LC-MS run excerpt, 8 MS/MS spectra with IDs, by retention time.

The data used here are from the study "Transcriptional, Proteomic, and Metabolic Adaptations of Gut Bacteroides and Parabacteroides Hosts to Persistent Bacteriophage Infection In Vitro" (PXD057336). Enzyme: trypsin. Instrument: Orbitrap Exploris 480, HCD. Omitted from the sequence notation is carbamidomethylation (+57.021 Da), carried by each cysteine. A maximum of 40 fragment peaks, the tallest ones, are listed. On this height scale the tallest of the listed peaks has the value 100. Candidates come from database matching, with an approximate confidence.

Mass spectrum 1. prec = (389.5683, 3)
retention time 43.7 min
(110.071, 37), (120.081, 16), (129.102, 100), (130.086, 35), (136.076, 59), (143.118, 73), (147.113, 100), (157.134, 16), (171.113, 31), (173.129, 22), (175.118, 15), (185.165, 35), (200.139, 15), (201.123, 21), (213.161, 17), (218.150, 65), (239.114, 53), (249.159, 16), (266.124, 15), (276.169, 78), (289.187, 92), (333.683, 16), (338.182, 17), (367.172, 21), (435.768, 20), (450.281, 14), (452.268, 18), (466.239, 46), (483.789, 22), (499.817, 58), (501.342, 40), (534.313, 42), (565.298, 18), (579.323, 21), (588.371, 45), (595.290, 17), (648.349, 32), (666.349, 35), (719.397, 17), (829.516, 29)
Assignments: y1 +K at 147.113 | y2 +A at 218.150 | y3 +A at 289.187 | y5 +LV at 501.342 | y6 +S at 588.371 | y8 +QI at 829.516 | y9^2+ +H at 483.789 | y10^2+ +T at 534.313 | b2 +VT at 201.123 | b3 +H at 338.182 | b4 +Q at 466.239 | b5 +I at 579.323 | b6^2+ +S at 333.683 | y1-H2O at 129.102 | y1-NH3 at 130.086 | y2-H2O at 200.139 | b6-H2O at 648.349 | a2 at 173.129 | int VA-CO at 143.118 | int VA at 171.113 | int LV-CO at 185.165 | int LV at 213.161 | int TH at 239.114 | int HQ at 266.124 | int THQ at 367.172 | imm(H) at 110.071
ID: VTHQISLVAAK
Chance of being right: 0.99
Theoretical neutral mass: 1165.6819 Da
Cleavages seen: 9 of 10

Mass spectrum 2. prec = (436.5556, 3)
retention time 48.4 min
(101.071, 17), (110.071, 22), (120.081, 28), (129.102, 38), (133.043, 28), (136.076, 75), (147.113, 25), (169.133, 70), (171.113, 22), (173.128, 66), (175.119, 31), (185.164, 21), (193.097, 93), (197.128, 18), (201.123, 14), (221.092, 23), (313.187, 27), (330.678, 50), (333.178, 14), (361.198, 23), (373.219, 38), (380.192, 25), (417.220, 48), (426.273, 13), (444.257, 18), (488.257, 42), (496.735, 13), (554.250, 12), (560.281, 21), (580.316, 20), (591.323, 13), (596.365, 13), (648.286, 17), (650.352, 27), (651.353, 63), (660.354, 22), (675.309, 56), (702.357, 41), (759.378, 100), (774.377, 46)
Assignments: y1 +R at 175.119 | y4 +GAN at 417.220 | y5 +A at 488.257 | y6 +C at 648.286 | b3 +IAQ at 313.187 | b4 +I at 426.273 | imm(Q) at 101.071 | imm(C(cam)) at 133.043 | imm(Y) at 136.076
ID: IAQIYACAGANR
Chance of being right: 0.99
Theoretical neutral mass: 1306.6452 Da
Cleavages seen: 6 of 11

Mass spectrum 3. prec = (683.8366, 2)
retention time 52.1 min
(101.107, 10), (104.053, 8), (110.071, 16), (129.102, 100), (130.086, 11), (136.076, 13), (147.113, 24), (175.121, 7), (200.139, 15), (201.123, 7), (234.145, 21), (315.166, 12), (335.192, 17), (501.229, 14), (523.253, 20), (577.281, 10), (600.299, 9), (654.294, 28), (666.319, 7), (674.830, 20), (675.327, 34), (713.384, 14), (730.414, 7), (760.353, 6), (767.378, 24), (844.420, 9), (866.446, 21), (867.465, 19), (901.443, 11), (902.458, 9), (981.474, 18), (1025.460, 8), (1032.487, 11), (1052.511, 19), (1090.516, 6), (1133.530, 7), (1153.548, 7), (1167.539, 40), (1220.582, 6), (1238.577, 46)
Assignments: y1 +K at 147.113 | y2 +S at 234.145 | y3 +T at 335.192 | y5 +GM at 523.253 | y6 +M at 654.294 | y7 +I at 767.378 | y8 +V at 866.446 | y9 +D at 981.474 | y10 +A at 1052.511 | y11 +D at 1167.539 | y12 +A at 1238.577 | b2 +KA at 200.139 | b3 +D at 315.166 | b5 +AD at 501.229 | b6 +V at 600.299 | b7 +I at 713.384 | b8 +M at 844.420 | b9 +G at 901.443 | b10 +M at 1032.487 | b11 +T at 1133.530 | y1-H2O at 129.102 | y1-NH3 at 130.086 | a1 at 101.107 | p-H2O^2+ at 674.830 | p-NH3^2+ at 675.327 | imm(M) at 104.053
ID: KADADVIMGMTSK
Chance of being right: 0.99
Theoretical neutral mass: 1365.6632 Da
Cleavages seen: 12 of 12

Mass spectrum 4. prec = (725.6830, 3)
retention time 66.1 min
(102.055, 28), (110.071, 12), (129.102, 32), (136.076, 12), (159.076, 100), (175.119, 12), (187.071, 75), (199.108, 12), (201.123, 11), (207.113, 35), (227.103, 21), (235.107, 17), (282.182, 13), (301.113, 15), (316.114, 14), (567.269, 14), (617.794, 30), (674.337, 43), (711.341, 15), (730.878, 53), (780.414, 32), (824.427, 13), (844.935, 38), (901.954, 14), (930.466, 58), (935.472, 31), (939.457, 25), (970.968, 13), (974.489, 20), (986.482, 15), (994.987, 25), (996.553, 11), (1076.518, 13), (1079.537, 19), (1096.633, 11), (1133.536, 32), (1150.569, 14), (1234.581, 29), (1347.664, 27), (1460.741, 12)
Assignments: y1 +R at 175.119 | y6 at 711.341 | y7 +I at 824.427 | y8 +D at 939.457 | y9 +H at 1076.518 | y10 +G at 1133.536 | y10^2+ at 567.269 | y11 +T at 1234.581 | y11^2+ at 617.794 | y12 +L at 1347.664 | y12^2+ at 674.337 | y13 +I at 1460.741 | y13^2+ at 730.878 | y14^2+ +V at 780.414 | y15^2+ +E at 844.935 | y16^2+ +N at 901.954 | y17^2+ +G at 930.466 | y18^2+ +E at 994.987 | b2 +DA at 187.071 | b3 +E at 316.114 | y18-NH3^2+ at 986.482 | a2 at 159.076 | int AY-CO at 207.113 | int AY at 235.107 | int EGN at 301.113 | imm(E) at 102.055 | imm(H) at 110.071 | imm(Y) at 136.076
ID: DAEGNEVILTGHDINTSAYR
Chance of being right: 0.99
Theoretical neutral mass: 2174.0240 Da
Cleavages seen: 14 of 19

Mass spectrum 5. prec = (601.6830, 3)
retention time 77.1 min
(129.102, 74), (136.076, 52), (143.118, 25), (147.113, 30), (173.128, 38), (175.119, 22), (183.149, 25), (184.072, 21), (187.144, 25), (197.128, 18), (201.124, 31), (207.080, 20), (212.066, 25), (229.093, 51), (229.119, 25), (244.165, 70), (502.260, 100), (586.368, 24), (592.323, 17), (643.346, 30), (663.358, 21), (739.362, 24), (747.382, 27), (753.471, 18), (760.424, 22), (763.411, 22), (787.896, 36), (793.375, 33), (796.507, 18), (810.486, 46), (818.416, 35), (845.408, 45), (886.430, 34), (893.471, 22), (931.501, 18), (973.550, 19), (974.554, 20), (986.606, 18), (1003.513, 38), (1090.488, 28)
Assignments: y1 +R at 175.119 | y5 at 592.323 | y6 +A at 663.358 | y14^2+ at 760.424
ID: ALVKLDGAPFKAFAAQR
Chance of being right: 0.90
Theoretical neutral mass: 1802.0203 Da
Cleavages seen: 4 of 16

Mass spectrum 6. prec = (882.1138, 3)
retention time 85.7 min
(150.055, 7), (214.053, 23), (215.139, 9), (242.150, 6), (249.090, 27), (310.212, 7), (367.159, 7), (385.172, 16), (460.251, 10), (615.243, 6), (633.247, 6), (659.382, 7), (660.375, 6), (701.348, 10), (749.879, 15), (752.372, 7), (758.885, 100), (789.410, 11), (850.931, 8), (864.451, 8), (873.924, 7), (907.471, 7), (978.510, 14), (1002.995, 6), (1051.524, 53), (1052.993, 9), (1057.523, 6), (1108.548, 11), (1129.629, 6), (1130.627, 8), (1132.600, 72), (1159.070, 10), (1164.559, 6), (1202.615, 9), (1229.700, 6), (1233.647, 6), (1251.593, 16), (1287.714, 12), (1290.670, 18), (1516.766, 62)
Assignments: y18^2+ at 1002.995 | y19^2+ +P at 1051.524 | y20^2+ +N at 1108.548 | y21^2+ +T at 1159.070 | b2 +LT at 215.139 | y13-NH3 at 1516.766 | y13-NH3^2+ at 758.885 | b3-H2O at 310.212 | int QL at 242.150
ID: LTLTNPGNTAQLTDDALMDTVQRR
Chance of being right: 0.90
Theoretical neutral mass: 2643.3286 Da
Cleavages seen: 5 of 23
Taxon: Bacteroides intestinalis

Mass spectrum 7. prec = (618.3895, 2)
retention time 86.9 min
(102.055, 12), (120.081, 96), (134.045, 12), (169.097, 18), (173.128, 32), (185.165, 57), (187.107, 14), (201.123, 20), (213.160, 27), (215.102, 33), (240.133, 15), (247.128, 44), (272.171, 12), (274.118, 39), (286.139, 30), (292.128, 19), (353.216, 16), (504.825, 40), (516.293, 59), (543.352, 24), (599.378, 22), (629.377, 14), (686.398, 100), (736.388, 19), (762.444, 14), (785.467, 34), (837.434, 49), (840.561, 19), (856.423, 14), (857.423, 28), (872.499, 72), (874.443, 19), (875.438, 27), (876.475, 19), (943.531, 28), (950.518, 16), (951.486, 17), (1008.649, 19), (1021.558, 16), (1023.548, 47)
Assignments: y5 at 543.352 | y8 +ALI at 840.561 | y10 +PA at 1008.649 | y10^2+ at 504.825
ID: GAVPAALIPVSIK
Chance of being right: 0.90
Theoretical neutral mass: 1234.7649 Da
Cleavages seen: 3 of 12
Taxon: Bacteroides intestinalis

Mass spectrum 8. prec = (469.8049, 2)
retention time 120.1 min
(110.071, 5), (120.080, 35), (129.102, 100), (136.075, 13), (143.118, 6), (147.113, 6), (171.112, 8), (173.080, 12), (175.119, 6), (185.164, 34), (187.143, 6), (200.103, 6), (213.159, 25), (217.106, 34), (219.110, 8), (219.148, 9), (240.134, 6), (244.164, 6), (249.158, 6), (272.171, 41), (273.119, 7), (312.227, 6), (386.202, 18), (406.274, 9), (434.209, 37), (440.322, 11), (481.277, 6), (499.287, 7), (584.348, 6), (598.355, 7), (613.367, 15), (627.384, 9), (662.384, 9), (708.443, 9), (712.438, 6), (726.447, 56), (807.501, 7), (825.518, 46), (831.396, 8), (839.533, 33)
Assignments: y1 +R at 175.119 | y6 at 726.447 | y7 +V at 825.518 | b2 +LV at 213.159 | y6-H2O at 708.443 | y7-H2O at 807.501 | a2 at 185.164
ID: LVDIPLIR
Chance of being right: 0.90
Theoretical neutral mass: 937.5961 Da
Cleavages seen: 3 of 7